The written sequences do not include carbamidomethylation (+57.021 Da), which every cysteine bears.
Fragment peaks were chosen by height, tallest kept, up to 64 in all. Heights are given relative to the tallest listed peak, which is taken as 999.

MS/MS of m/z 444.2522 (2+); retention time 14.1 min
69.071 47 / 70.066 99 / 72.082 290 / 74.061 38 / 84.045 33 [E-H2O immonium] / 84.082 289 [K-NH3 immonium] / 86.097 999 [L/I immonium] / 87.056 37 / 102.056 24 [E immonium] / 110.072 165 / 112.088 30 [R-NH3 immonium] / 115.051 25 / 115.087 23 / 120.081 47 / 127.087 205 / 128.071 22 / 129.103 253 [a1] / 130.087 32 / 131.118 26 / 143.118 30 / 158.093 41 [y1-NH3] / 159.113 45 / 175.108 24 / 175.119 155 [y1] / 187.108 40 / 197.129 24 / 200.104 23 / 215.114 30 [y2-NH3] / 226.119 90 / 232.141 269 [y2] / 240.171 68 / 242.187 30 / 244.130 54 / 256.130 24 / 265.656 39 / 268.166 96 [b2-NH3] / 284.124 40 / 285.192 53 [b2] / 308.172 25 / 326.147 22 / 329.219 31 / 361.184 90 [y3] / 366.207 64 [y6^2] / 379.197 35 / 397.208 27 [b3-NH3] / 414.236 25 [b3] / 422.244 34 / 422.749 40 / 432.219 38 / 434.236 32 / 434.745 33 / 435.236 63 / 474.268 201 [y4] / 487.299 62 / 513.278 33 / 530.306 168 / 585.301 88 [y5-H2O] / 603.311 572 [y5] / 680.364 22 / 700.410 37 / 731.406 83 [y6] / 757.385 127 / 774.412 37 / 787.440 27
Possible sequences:
  [+43.0058]-IKEIEGR | leaning
  IK[+43.0058]EIEGR | doubtful
Too few site-determining ions to place the modification firmly.
Observed mass: 886.490 Da

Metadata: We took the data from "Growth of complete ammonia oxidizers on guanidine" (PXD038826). This one is from Candidatus Nitrospira inopinata. The enzyme used for digestion was trypsin. Acquisition: HCD on Q Exactive HF.